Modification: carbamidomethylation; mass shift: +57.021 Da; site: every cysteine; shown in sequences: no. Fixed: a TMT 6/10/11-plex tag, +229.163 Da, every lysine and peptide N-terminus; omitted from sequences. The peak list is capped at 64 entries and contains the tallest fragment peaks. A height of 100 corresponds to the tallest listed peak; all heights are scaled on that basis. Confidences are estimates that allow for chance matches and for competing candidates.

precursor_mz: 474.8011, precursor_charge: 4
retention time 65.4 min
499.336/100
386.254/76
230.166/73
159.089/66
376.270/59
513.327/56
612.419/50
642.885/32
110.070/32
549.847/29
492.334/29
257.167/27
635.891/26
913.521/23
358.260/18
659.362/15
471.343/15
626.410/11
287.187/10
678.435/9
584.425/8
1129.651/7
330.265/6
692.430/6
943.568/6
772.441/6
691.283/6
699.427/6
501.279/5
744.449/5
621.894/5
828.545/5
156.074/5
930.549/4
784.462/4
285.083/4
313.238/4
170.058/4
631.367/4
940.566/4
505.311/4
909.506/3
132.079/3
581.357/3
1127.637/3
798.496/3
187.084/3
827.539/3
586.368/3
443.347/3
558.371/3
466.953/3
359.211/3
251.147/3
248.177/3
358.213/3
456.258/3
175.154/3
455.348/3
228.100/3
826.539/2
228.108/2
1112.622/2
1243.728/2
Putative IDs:
* GVLLWDKIHK (almost certain)
Chemical formula: C82[13C]12H153N18[15N]3O19 | Monoisotopic mass: 1895.1965 Da | Mass error: -11.2 ppm | Intensity explained: 84% | Bond coverage: 9 of 9 | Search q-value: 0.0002 | Measured neutral mass: 1895.175 Da
What each peak is: {"y1": 376.27, "y2": 513.33, "y2++": 257.17, "y3": 626.41, "y4++": 492.33, "y5++": 549.85, "y6++": 642.89, "y7++": 699.43, "b1": 287.19, "b2": 386.25, "b3": 499.34, "b4": 612.42, "b5": 798.50, "b6": 913.52, "b7++": 635.89, "b8++": 692.43, "a2": 358.26, "a3": 471.34, "a4": 584.43, "int. IH": 251.15, "int. DKI": 586.37, "int. WDK": 659.36, "int. LWDK": 772.44, "imm(H)": 110.07, "imm(W)": 159.09, "tag ion": 230.17}

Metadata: The analysed material came from Mus musculus. Sample conditions: run type: fraction series; material: striatum; mixed conditions: vehicle + L-dopa and sitagliptin + L-dopa; fraction: fraction 11. Digestion: trypsin. Fragment spectra were generated by HCD and measured on Orbitrap Exploris 240.